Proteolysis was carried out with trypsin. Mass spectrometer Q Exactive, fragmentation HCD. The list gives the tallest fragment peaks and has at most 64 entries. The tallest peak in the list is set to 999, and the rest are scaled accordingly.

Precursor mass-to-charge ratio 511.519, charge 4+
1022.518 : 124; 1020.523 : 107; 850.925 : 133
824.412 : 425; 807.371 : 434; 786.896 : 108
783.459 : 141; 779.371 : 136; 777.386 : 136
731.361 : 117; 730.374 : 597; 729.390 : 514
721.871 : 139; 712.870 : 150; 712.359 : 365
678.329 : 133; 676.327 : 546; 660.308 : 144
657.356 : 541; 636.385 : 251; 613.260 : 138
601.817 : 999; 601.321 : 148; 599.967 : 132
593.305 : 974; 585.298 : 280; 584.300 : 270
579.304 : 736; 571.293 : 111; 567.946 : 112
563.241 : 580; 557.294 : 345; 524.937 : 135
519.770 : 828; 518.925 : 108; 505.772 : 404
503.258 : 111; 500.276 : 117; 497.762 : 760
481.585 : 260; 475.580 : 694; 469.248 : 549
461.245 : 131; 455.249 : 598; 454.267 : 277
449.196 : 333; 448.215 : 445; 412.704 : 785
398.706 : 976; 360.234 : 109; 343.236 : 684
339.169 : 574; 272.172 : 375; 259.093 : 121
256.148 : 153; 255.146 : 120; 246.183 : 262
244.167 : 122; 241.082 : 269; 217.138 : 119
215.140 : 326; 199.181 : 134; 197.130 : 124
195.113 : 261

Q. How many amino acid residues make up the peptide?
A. 16 residues in total.

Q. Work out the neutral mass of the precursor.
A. 2042.047 Da, from (m/z − 1.00728) × 4.

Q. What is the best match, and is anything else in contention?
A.
1) RRGFC(+57.02)FITFKEEEPVK	0.99

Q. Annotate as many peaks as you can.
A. 197.130 [PV internal]; 215.140 [IT internal]; 241.082 [EE-H2O internal]; 246.183 [y2]; 259.093 [EE internal]; 339.169 [b5++]; 343.236 [y3]; 412.704 [b6++]; 454.267 [y4-H2O]; 455.249 [y4-NH3]; 469.248 [b7++]; 481.585 [b11+++]; 500.276 [b4-NH3]; 519.770 [b8++]; 584.300 [y5-NH3]; 593.305 [b9++]; 599.967 [b14+++]; 601.321 [y5]; 601.817 [y10-NH3++]; 657.356 [b10++]; 660.308 [b5-NH3]; 712.359 [y6-H2O]; 712.870 [b11-H2O++]; 721.871 [b11++]; 730.374 [y6]; 777.386 [b12-H2O++]; 807.371 [b6-NH3]; 824.412 [b6]; 850.925 [b13++]; 1020.523 [b8-H2O]

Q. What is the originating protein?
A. Heterogeneous nuclear ribonucleoprotein D0 (HNRNPD, Q14103), residues 222 to 237.

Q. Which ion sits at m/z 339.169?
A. That's b5++ at m/z 339.169, in other words the first 5 residues (RRGFC), charge 2+.